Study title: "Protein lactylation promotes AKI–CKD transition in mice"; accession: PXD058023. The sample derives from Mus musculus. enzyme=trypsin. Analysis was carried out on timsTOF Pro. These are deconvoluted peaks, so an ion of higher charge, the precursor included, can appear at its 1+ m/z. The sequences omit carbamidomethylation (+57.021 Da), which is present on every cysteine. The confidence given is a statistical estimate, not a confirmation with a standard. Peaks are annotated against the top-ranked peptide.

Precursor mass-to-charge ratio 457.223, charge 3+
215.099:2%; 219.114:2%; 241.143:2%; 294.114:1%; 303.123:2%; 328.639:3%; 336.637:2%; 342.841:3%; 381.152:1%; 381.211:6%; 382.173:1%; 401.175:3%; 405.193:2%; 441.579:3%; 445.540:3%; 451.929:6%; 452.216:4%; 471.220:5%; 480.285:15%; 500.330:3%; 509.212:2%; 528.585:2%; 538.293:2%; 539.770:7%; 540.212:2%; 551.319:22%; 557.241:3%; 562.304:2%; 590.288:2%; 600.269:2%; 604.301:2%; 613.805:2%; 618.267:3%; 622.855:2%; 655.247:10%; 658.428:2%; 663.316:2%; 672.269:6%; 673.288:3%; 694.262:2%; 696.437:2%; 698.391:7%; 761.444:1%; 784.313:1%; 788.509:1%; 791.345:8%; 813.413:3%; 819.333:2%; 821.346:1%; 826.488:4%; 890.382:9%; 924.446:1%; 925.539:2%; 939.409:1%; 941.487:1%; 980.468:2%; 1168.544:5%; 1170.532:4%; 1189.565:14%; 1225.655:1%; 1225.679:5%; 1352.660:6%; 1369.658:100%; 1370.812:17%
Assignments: b3^2 215.099 | b5^2 336.637 | internal HQD 381.152 | y3 381.211 | b6-H2O^2 401.175 | y4 480.285 | internal QHQD 509.212 | y9^2 539.770 | b4-NH3 540.212 | y5 551.319 | b4 557.241 | b5-NH3 655.247 | b5 672.269 | y6 698.391 | a6 791.345 | y7 813.413 | b6 819.333 | b7 890.382 | y8-NH3 924.446 | y8 941.487 | y10-NH3 1189.565 | prec 1369.658
Peptide candidates:
- YQHQDFAVFSK - 99%
PTMs: none; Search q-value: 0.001; Protein: Quinone oxidoreductase-like protein 2 (Cryzl2, Q3UNZ8); Protein positions: 292-302